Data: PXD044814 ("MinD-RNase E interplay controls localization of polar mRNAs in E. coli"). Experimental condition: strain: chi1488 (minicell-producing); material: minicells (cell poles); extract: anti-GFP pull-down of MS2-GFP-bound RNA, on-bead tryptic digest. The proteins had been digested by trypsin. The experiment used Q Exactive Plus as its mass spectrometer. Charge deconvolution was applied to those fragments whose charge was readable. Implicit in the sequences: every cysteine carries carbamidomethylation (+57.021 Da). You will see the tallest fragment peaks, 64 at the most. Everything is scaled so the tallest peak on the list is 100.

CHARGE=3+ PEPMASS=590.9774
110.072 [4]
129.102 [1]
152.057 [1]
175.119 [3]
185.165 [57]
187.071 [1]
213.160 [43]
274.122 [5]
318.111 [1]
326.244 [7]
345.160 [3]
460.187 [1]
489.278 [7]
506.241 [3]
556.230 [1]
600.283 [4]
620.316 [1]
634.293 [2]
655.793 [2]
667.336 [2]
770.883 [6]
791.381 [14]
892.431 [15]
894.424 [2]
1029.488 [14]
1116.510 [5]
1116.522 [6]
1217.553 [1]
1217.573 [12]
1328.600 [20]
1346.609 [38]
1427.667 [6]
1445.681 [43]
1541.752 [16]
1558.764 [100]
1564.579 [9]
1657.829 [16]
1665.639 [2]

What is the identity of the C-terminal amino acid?
The residue is arginine (R).

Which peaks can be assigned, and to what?
y1 = 175.119, y5 = 489.278, y6 = 620.316, y8 = 791.381, y9 = 892.431, y10 = 1029.488, y11 = 1116.522, y12 = 1217.573, y13 = 1346.609, y14 = 1445.681, y15 = 1558.764, y16 = 1657.829, b2 = 213.160, b3 = 326.244, y10-H2O^2+ = 506.241, y12-H2O^2+ = 600.283, y13-H2O = 1328.600, y14-H2O = 1427.667, y15-H2O^2+ = 770.883, a2 = 185.165, imm(H) = 110.072

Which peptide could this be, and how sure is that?
IVLVETSHTGNMGSVAR, probability 0.99

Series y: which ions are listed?
y1, y5, y6, y8, y9, y10, y11, y12, y13, y14, y15 and y16.

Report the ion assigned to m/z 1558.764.
Peak m/z 1558.764 -> y15: the last 15 residues (LVETSHTGNMGSVAR), charge 1+.

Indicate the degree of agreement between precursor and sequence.
Taking 590.9771 as the calculated m/z, the error equals +0.5 ppm.

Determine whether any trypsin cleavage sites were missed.
None present.